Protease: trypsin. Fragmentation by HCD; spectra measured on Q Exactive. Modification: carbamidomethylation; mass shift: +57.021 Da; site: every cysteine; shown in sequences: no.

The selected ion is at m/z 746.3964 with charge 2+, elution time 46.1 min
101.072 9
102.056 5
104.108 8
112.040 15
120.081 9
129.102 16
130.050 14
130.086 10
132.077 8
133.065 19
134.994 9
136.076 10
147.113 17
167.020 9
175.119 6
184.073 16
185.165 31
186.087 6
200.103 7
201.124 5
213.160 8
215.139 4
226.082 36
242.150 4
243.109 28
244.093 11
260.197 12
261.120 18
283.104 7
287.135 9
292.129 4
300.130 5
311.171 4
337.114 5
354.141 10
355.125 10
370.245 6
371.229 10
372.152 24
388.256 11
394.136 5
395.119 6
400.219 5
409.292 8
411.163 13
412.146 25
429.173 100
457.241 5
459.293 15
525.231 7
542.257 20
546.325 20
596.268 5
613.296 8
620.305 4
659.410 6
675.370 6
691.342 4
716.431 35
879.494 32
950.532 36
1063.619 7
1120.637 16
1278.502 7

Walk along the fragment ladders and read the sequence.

Precursor m/z 746.3964 at 2+ works out to 1490.778 Da neutral mass.

y series, reading in from the C-terminus, initial value water plus a proton (19.018):
y1 147.113: +128.095 = K
y2 260.197: +113.084 = L/I
y3 388.256: +128.059 = Q
y4 459.293: +71.037 = A
y5 546.325: +87.032 = S
y6 659.410: +113.085 = L/I
y7 716.431: +57.021 = G
y8 879.494: +163.063 = Y
y9 950.532: +71.038 = A
y10 1063.619: +113.087 = L/I
y11 1120.637: +57.018 = G
End of the y ladder to MH+: 371.15 = residues left unassigned

With a proton (1.007) as the starting point, the b ladder from the N-terminus reads:
b1 130.050: +129.043 = tentatively E
b2 244.093: +114.043 = N
b3 372.152: +128.059 = Q
b4 429.173: +57.021 = G
b5 542.257: +113.084 = L/I
b6 613.296: +71.039 = A

These singly charged ions give only part of the sequence: [gap 129.043]NQGLAYGLSAQLK. Each L may be isoleucine.

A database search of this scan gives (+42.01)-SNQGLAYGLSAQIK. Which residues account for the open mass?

(+42.01)-S accounts for the 129.043 gap (calc. 129.043).
The whole peptide comes to 1490.773 Da, against 1490.778 measured.

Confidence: 99%
Fragment matches: 147.113 is y1 +K; 260.197 is y2 +I; 388.256 is y3 +Q; 459.293 is y4 +A; 546.325 is y5 +S; 659.410 is y6 +L; 716.431 is y7 +G; 879.494 is y8 +Y; 950.532 is y9 +A; 1063.619 is y10 +L; 1120.637 is y11 +G; 130.050 is b1 +(+42.01)-S; 244.093 is b2 +N; 372.152 is b3 +Q; 429.173 is b4 +G; 542.257 is b5 +L; 613.296 is b6 +A; 129.102 is y1-H2O; 130.086 is y1-NH3; 370.245 is y3-H2O; 371.229 is y3-NH3; 226.082 is b2-H2O; 354.141 is b3-H2O; 355.125 is b3-NH3; 411.163 is b4-H2O; 412.146 is b4-NH3; 525.231 is b5-NH3; 596.268 is b6-NH3; 102.056 is a1; 186.087 is int(QG); 200.103 is int(AQ); 201.124 is int(LS); 242.150 is int(QI); 243.109 is int(NQ); 287.135 is int(SAQ); 292.129 is int(AYG); 300.130 is int(NQG); 400.219 is int(LSAQ); 101.072 is imm. Q; 136.076 is imm. Y